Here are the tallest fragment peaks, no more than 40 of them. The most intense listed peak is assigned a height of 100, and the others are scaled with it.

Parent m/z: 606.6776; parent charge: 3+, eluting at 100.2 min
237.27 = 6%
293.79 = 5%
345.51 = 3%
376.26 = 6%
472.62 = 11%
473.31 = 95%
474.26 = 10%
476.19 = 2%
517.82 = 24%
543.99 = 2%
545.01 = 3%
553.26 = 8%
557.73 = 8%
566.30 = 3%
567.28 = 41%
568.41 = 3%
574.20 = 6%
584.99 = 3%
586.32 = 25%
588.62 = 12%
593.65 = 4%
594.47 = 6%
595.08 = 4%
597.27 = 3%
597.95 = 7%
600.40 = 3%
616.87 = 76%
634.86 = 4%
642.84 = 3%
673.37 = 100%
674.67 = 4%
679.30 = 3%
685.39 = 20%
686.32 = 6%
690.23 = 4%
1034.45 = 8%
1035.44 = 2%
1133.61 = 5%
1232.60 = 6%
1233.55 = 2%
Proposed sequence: [+229.1629]-AGNFADNDVVIPK[+229.1629] [0.99]
Molecular formula: C76[13C]8H134N18[15N]2O24 | Precursor error: +1.1 ppm | Bonds covered: 7 of 12 | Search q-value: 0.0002 | Species: Paratrimastix pyriformis | Observed mass: 1817.011 Da
Interpreted peaks: [(237.27, "y(2)^2"), (293.79, "y(3)^2"), (376.26, "y(1)"), (473.31, "y(2)"), (474.26, "y(2) iso1"), (517.82, "b(8)^2"), (567.28, "b(9)^2"), (586.32, "y(3)"), (600.40, "y(9)^2"), (616.87, "b(10)^2"), (673.37, "b(11)^2"), (685.39, "y(4)"), (686.32, "y(4) iso1"), (690.23, "b(5)"), (1034.45, "b(8)"), (1035.44, "b(8) iso1"), (1133.61, "b(9)"), (1232.60, "b(10)"), (1233.55, "b(10) iso1")]

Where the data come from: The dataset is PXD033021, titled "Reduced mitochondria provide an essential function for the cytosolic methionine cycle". Organism of origin: Paratrimastix pyriformis. Experimental condition: material: cells; tmt channels: differential centrifugation subcellular fractions (LOPIT). Enzymatic digestion was performed using trypsin. Peptides were fragmented with CID and the spectra were recorded on Orbitrap Fusion. The fragment scans are low resolution (about ±0.5 m/z).